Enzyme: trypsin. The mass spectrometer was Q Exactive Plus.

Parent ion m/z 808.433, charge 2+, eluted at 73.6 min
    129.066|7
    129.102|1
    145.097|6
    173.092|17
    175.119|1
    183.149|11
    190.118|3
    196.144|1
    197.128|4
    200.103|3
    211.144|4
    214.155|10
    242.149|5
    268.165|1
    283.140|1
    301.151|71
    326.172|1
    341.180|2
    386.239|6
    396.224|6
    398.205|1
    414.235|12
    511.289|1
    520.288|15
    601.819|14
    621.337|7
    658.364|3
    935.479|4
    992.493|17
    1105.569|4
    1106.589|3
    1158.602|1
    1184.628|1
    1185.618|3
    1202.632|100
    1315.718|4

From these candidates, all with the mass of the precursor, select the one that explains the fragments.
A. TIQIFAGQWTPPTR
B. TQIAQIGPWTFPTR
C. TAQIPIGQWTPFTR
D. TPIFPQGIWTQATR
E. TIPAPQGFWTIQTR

Chosen: C (TAQIPIGQWTPFTR). Series b and y, matched ions: 1 for A, 6 for B, 14 for C, 1 for D and 1 for E.

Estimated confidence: 99%
Peak identities: a2 = 145.097 | b2 = 173.092 | y1 = 175.119 | internal IP-CO = 183.149 | internal AQ = 200.103 | internal IP = 211.144 | internal QI-CO = 214.155 | internal QI = 242.149 | internal PIG = 268.165 | b3-H2O = 283.140 | b3 = 301.151 | a4 = 386.239 | b4-H2O = 396.224 | b4 = 414.235 | b5 = 511.289 | y4 = 520.288 | y10^2+ = 601.819 | y5 = 621.337 | y11^2+ = 658.364 | y7 = 935.479 | y8 = 992.493 | y9 = 1105.569 | y10-H2O = 1184.628 | y10 = 1202.632 | y11 = 1315.718